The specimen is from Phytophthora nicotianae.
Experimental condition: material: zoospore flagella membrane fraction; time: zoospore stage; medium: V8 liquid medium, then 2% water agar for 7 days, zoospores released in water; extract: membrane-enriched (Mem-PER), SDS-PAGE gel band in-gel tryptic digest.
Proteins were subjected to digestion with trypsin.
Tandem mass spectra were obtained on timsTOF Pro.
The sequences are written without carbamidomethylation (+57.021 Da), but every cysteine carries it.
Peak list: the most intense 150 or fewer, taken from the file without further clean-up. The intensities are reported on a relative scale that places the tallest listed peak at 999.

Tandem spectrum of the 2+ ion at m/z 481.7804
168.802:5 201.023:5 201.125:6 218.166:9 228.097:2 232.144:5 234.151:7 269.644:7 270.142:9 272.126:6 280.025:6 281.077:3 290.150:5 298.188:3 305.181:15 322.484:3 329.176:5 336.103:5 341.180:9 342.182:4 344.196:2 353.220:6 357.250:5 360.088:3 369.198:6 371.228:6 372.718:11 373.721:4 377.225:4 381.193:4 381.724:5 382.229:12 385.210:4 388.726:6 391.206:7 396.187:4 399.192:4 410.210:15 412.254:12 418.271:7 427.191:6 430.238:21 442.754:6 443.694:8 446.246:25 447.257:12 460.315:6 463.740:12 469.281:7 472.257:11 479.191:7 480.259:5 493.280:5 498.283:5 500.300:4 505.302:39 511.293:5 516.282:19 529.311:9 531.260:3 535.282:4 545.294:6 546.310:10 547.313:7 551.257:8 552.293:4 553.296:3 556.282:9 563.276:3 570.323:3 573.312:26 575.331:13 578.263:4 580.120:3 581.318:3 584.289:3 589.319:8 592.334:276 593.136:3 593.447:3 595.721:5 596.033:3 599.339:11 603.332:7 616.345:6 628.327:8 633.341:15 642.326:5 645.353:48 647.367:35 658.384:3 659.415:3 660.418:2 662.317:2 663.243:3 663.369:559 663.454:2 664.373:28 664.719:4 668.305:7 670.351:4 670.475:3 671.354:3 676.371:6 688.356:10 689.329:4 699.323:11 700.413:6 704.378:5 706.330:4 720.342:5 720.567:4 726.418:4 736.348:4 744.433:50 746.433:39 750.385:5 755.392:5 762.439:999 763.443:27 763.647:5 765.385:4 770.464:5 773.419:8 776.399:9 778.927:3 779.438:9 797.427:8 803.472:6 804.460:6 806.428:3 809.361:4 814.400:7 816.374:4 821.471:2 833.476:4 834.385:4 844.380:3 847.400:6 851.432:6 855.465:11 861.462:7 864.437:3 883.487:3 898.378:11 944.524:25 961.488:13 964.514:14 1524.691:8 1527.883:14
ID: SIVASSLASK
Match confidence: 0.99
Molecular formula: C41H75N11O15; Calculated mass: 961.5444 Da; Precursor error: +1.9 ppm; Backbone bonds with an ion: 6 of 9; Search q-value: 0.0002; Neutral mass: 961.546 Da; Stretches of unproven order: S1-I2, A8-K10
Peak labels: b2 201.125; y3 305.181; b4-H2O 353.220; b4 371.228; y8-H2O²⁺ 372.718; y8²⁺ 381.724; y4 418.271; y5 505.302; b6 545.294; y6 592.334; y7-H2O 645.353; b7 658.384; y7 663.369; y7+i 664.373; y8-H2O 744.433; y8 762.439; y8+i 763.443